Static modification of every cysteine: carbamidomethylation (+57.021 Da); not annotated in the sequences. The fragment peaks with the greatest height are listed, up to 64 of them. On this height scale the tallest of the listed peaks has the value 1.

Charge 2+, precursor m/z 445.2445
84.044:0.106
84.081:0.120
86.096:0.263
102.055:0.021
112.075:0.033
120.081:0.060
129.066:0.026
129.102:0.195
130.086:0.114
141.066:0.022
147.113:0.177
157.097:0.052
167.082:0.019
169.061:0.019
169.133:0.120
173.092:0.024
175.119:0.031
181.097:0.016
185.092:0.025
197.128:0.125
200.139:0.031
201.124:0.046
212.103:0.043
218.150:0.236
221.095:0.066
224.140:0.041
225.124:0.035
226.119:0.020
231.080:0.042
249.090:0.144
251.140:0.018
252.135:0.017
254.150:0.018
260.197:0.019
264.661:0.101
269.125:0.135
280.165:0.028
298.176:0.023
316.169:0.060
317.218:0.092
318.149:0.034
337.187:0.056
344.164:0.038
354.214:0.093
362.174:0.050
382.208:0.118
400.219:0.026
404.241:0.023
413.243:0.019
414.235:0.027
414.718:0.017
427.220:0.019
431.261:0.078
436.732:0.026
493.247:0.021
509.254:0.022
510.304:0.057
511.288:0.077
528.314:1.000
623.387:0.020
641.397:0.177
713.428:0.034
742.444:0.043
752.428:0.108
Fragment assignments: 84.081 immonium K-NH3; 86.096 immonium L/I; 129.102 y1-H2O; 130.086 y1-NH3; 147.113 y1; 185.092 b2-CH4SO; 212.103 internal-PN; 221.095 a2; 231.080 b2-H2O; 249.090 b2; 260.197 y2; 264.661 y5++; 269.125 internal-PNG; 298.176 b3-CH4SO; 317.218 y3; 344.164 b3-H2O; 362.174 b3; 382.208 internal-IPNG; 413.243 p-CH4SO++; 414.235 y4-NH3; 431.261 y4; 436.732 p-NH3++; 511.288 y5-NH3; 528.314 y5; 641.397 y6; 742.444 y7
Match: M(+15.99)TIPNGLK
Match confidence: very high
PTMs: oxidation on M1
Elemental formula: C38H68N10O12S
Precursor error: +0.6 ppm
Explained intensity: 65%
Bonds covered: 7 of 7
From protein: Large ribosomal subunit protein uL6c (KIW84_012907, A0A9D5GXB0)
Residues: 182-189
Precursor neutral mass: 888.474 Da
Order taken from the database: none

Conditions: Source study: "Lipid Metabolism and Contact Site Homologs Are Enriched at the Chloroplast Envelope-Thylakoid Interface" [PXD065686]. Organism: Lathyrus oleraceus. Pea chloroplasts were lysed, and membranes were separated on discontinuous then continuous sucrose gradients. Fractions were TCA-precipitated, gel-loaded and digested in-gel with trypsin. Peptides were run by nano-LC-MS/MS on a CSH C18 column with an Orbitrap Eclipse and searched with Mascot. Sample conditions: material: chloroplast membrane fraction; extract: sucrose gradient membrane fraction, in-gel tryptic digest. Protease: trypsin. MS used: Orbitrap Eclipse.